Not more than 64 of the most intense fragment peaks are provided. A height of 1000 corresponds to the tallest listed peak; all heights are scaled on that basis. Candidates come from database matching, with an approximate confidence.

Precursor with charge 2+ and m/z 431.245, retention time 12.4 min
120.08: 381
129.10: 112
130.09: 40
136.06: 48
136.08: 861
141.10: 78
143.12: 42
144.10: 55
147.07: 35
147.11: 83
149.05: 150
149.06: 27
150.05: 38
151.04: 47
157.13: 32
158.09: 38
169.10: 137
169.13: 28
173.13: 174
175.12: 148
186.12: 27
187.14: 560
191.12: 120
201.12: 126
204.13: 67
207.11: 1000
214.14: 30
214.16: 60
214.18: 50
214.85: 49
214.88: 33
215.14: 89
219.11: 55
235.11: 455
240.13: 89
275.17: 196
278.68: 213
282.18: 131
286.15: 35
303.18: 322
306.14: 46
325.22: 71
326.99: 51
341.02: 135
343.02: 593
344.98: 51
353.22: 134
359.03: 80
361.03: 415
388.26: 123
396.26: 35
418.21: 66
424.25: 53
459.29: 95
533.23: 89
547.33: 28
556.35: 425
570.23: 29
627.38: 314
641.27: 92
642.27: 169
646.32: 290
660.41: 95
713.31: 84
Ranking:
  AYAPALAGK: 0.99
Molecular formula: C40H64N10O11
Calculated monoisotopic mass: 860.4756 Da
Matched intensity: 45%
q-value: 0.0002
Fragment ions: a2 (207.11), immonium Y (136.08), b2 (235.11), y6 (556.35), y7 (627.38), y6^2 (278.68), y3 (275.17), APAL internal (353.22), PAL internal (282.18), y4 (388.26), y1-H2O (129.10), y5 (459.29), APA internal (240.13), y1 (147.11), y2 (204.13), b3 (306.14), y1-NH3 (130.09), y2-H2O (186.12)

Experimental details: Proteins were digested with trypsin. Instrument and fragmentation method: Q Exactive HF, HCD.